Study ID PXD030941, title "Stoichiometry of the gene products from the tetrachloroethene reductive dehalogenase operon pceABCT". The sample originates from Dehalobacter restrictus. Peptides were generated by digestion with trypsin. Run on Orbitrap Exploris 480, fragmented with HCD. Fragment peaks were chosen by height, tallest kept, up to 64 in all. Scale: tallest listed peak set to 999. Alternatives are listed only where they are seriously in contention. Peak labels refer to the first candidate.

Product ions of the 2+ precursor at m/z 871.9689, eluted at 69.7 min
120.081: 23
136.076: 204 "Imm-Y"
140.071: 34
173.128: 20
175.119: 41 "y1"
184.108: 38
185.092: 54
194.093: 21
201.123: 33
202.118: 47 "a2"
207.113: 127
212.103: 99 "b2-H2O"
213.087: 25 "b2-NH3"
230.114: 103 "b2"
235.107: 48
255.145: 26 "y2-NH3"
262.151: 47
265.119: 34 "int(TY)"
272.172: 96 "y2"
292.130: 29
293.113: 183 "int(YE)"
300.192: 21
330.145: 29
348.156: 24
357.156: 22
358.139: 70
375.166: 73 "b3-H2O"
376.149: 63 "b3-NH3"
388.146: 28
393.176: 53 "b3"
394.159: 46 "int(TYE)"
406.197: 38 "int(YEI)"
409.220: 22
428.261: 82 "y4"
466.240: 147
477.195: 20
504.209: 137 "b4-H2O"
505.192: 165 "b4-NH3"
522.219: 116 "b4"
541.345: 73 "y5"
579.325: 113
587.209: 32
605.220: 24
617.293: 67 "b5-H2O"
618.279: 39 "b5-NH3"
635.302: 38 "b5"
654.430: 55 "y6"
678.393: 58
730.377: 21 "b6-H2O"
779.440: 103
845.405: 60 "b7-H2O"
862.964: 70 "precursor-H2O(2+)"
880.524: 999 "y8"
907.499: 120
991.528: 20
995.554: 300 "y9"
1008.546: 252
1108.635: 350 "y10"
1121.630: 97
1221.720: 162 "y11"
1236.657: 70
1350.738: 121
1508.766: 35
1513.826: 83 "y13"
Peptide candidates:
- QTYEIIDPEIIGVPR, probability 99%
Modified residues: none | Theoretical neutral mass: 1741.9251 Da | Error: -1.0 ppm | Bonds covered: 11 of 14 | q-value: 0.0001 | Source protein: 2-isopropylmalate synthase (leuA, A0A857DJ76) | Location: 308-322 | Taxon: Dehalobacter restrictus | Observed mass: 1741.923 Da | Stretches of unproven order: Q1-T2, P8-E9, G12-V13